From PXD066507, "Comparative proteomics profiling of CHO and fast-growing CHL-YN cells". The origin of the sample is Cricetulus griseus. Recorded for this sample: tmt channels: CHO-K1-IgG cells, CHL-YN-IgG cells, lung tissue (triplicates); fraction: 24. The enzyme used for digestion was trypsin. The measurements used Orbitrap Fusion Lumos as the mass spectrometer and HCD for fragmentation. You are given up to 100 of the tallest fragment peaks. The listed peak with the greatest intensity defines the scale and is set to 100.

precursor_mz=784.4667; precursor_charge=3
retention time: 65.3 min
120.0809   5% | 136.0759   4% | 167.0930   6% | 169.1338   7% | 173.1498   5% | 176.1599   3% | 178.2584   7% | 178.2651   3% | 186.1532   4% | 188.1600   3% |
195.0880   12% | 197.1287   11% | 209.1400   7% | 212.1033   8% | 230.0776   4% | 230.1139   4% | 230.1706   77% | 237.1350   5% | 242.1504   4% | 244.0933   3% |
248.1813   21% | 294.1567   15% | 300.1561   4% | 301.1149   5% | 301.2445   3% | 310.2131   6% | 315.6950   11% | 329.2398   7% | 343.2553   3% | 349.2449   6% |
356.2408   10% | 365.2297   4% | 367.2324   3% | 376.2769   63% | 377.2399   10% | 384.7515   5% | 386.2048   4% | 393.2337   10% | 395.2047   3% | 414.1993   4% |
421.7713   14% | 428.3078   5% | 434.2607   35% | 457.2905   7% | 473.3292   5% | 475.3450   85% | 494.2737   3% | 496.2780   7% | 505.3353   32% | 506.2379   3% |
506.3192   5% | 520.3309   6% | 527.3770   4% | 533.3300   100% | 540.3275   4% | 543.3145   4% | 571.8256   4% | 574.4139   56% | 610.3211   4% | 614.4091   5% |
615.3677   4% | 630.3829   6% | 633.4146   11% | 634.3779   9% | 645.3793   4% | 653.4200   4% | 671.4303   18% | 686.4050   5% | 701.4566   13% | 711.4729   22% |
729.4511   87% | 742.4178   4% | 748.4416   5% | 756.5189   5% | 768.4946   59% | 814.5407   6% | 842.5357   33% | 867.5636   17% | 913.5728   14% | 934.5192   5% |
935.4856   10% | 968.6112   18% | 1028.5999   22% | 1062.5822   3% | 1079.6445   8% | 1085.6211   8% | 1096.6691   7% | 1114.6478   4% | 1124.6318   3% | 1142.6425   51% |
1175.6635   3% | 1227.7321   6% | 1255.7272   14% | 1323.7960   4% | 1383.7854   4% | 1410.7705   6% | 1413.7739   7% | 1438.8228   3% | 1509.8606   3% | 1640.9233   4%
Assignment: [TMT6plex]-FGVPVIADGGIQTVGHVVK[TMT6plex], probability 99%
Modifications: a TMT 6/10/11-plex tag on the N-terminus and a TMT 6/10/11-plex tag on K19 | Chemical formula: C103[13C]8H181N25[15N]2O28 | Calculated mass: 2350.3778 Da | Error: +0.2 ppm | Share of listed intensity explained: 79% | Backbone bonds with an ion: 18 of 18 | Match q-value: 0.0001
Ions assigned: 120.0809 = immonium F; 167.0930 = internal-GH-CO; 169.1338 = internal-VP-CO; 195.0880 = internal-GH; 197.1287 = internal-VP; 209.1400 = internal-HV-CO; 212.1033 = internal-QT-H2O; 230.0776 = internal-DGG; 230.1139 = internal-QT; 230.1706 = whole tag; 237.1350 = internal-HV; 242.1504 = internal-IQ; 244.0933 = internal-ADG; 294.1567 = internal-VGH; 300.1561 = internal-IAD; 301.1149 = internal-ADGG; 310.2131 = internal-PVI; 349.2449 = a1; 356.2408 = y4++; 376.2769 = y1; 377.2399 = b1; 384.7515 = y5++; 386.2048 = internal-QTVG; 395.2047 = internal-TVGH; 434.2607 = b2; 475.3450 = y2; 496.2780 = internal-PVIAD; 505.3353 = a3; 533.3300 = b3; 540.3275 = y8-NH3++; 574.4139 = y3; 630.3829 = b4; 701.4566 = a5; 711.4729 = y4; 729.4511 = b5; 768.4946 = y5; 814.5407 = a6; 842.5357 = b6; 867.5636 = y6; 913.5728 = b7; 968.6112 = y7; 1028.5999 = b8; 1079.6445 = y8-NH3; 1085.6211 = b9; 1096.6691 = y8; 1114.6478 = a10; 1124.6318 = b10-H2O; 1142.6425 = b10; 1227.7321 = a11; 1255.7272 = b11; 1323.7960 = y11; 1383.7854 = b12; 1438.8228 = y12; 1509.8606 = y13; 1640.9233 = b15